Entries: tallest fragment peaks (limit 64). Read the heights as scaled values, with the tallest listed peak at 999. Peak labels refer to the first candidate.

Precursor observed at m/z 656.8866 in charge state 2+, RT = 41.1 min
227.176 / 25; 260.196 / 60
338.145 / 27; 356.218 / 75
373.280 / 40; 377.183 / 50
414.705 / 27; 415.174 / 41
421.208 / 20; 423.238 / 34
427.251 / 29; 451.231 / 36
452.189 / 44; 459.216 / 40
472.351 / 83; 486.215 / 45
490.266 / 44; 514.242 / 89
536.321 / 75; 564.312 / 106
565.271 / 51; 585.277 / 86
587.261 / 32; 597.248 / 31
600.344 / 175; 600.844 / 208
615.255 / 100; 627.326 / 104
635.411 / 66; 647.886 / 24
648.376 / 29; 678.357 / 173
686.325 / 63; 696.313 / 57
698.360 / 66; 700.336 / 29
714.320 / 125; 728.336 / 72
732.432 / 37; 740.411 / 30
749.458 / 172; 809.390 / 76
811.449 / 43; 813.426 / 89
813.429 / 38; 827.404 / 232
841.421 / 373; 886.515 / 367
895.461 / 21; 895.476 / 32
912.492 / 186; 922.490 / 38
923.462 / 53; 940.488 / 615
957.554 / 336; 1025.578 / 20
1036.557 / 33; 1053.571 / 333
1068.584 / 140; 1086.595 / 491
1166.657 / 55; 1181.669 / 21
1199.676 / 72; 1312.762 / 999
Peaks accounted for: {"b2": 227.176, "y2": 260.196, "int. EAH": 338.145, "b3": 356.218, "y3": 373.280, "int. NYV": 377.183, "int. HNY": 415.174, "b7^2": 421.208, "b4": 427.251, "int. LEAH": 451.231, "int. EAHN": 452.189, "y4": 472.351, "int. NYVI": 490.266, "int. HNYV": 514.242, "a5": 536.321, "b5": 564.312, "y10^2": 600.344, "y10^2 iso1": 600.844, "y5": 635.411, "precursor-H2O^2": 647.886, "precursor-NH3^2": 648.376, "b6": 678.357, "y6-NH3": 732.432, "y6": 749.458, "a7": 813.426, "b7": 841.421, "y7": 886.515, "a8": 912.492, "b8-NH3": 923.462, "b8": 940.488, "y8": 957.554, "a9": 1025.578, "b9-NH3": 1036.557, "b9": 1053.571, "y9-H2O": 1068.584, "y9": 1086.595, "b10": 1166.657, "y10-H2O": 1181.669, "y10": 1199.676, "precursor": 1312.762}
Possible peptides:
#1 ILEAHNYVIIK - very strong
Mods: none; Explained intensity: 80%; Bond coverage: 10 of 10; Order taken from the database: none

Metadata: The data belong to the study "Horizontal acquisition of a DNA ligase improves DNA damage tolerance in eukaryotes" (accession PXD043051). Organism(s): Adineta vaga. Conditions of this sample: material: whole animal soluble protein extract. Enzyme used for proteolysis: trypsin. Run on timsTOF Pro.